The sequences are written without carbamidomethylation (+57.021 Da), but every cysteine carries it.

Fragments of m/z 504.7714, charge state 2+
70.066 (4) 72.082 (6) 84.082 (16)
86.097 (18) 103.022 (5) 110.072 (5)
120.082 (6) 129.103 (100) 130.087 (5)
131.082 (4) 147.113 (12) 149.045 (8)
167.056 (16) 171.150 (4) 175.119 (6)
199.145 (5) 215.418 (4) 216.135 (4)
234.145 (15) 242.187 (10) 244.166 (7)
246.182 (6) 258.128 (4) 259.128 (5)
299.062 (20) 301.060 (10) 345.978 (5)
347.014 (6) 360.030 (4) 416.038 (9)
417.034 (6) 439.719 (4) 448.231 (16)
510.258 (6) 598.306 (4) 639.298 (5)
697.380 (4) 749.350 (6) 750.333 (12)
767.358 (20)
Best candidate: LKQEFESK
Estimated confidence: very high, 99%
Calculated mass: 1007.5288 Da | Error: -0.5 ppm | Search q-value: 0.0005 | From protein: Ferredoxin component (Esi_0059_0038, D8LQ48) | Species: Ectocarpus siliculosus | Neutral mass: 1007.528 Da | Cleavage: one end was not made by the enzyme | Order not fixed by the main ion series: F5-E6
Peak assignments: 84.082 (K-17 immonium); 86.097 (L/I immonium); 120.082 (F immonium); 129.103 (y(1)-18); 130.087 (y(1)-17); 147.113 (y(1)); 216.135 (y(2)-18); 234.145 (y(2)); 242.187 (b(2)); 439.719 (y(7)-17^2); 448.231 (y(7)^2); 510.258 (y(4)); 639.298 (y(5)); 749.350 (y(6)-18); 750.333 (y(6)-17); 767.358 (y(6))

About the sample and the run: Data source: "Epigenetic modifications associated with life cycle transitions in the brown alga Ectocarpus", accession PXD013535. Sample: Ectocarpus siliculosus. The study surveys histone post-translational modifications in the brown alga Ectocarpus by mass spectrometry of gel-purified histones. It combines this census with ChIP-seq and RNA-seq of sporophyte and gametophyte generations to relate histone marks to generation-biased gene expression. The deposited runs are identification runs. Digestion enzyme: trypsin. Measured on Q Exactive HF-X (HCD).